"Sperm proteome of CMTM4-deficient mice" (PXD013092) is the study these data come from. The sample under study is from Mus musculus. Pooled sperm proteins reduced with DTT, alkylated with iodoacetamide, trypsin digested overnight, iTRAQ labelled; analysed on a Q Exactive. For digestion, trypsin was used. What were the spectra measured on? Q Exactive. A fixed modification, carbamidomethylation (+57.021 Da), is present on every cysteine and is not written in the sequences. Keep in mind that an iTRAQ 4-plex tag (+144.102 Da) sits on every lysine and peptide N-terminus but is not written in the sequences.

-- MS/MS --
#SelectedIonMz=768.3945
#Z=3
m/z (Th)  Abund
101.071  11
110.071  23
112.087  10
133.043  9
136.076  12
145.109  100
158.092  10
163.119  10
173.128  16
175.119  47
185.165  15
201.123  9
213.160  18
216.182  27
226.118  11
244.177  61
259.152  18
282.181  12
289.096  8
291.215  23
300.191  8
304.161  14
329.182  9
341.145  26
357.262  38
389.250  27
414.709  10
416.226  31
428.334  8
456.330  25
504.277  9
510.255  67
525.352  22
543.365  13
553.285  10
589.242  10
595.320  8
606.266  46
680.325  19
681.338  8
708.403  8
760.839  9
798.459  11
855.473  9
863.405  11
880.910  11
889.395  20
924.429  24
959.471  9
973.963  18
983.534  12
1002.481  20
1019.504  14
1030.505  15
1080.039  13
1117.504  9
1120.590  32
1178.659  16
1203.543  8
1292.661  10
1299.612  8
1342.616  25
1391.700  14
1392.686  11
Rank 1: VIVSLQCPQDLGSRPSSCR
Est. probability: 90%
PTMs: only the fixed ones
Molecular formula: C92[13C]3H163N30[15N]O31S2
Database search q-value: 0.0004
Measured neutral mass: 2302.162 Da
Order not fixed by the main ion series: L5-C7, P8-D10, L11-R14, P15-C18
Peak annotations:
- Imm-Q, 101.071
- Imm-R-NH3, 112.087
- Imm-C(cam), 133.043
- tag ion, 145.109
- y1-NH3, 158.092
- int SL-CO, 173.128
- y1, 175.119
- int IV-CO, 185.165
- int SL, 201.123
- int IV, 213.160
- a1, 216.182
- int PQ, 226.118
- b1, 244.177
- int IVS-H2O, 282.181
- int QC, 289.096
- int IVS, 300.191
- int SLQ, 329.182
- int PQD, 341.145
- b2, 357.262
- a3, 428.334
- b3, 456.330
- y9^2, 510.255
- b4-H2O, 525.352
- b4, 543.365
- y5-NH3, 589.242
- y5, 606.266
- y12^2, 680.325
- y15^2, 880.910
- y8-NH3, 889.395
- y16^2, 924.429
- y17^2, 973.963
- y9-NH3, 1002.481
- y9, 1019.504
- y18^2, 1030.505
- y10-NH3, 1117.504
- y12-NH3, 1342.616